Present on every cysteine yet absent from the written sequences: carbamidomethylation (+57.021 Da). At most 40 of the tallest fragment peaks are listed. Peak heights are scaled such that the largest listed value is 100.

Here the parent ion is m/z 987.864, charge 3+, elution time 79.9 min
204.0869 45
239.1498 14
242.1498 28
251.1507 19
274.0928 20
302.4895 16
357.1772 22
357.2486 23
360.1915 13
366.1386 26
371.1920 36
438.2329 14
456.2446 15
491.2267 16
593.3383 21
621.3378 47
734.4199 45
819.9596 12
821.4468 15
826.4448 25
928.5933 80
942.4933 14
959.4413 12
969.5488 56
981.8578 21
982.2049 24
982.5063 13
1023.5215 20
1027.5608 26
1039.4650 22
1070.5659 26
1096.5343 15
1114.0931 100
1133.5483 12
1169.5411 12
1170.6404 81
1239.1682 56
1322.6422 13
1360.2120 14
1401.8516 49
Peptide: LQELHLSSN[Deamidated]GLESLSPEFLRPVPQLR isolated at M+1
Est. probability: 0.90
Alternatives: none found
Chemical formula: C132H214N36O41; Share of listed intensity explained: 54%; Backbone bonds with an ion: 8 of 25; Precursor neutral mass: 2960.570 Da (M+1 peak); Order taken from the database: L1-Q2, S8-N9, G10-E12, S13-R26
Peaks accounted for: b2 (242.1498), internal LH (251.1507), b3 (371.1920), a5 (593.3383), b5 (621.3378), b6 (734.4199), y14^2 (819.9596), b7 (821.4468), y17^2 (969.5488), parent-17^3 (981.8578), b9 (1023.5215), y19^2 (1070.5659), y20^2 (1114.0931), y21^2 (1170.6404), y22^2 (1239.1682), b12 (1322.6422), y24^2 (1360.2120)

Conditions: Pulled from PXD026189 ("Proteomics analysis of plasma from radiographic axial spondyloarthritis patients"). The sample material stems from Homo sapiens. Experimental condition: material: depleted plasma; time: baseline; treatment: none (pre-treatment); clinical group: axial spondyloarthritis, non-responder. Digestion was done with trypsin. Which instrument? Q Exactive HF.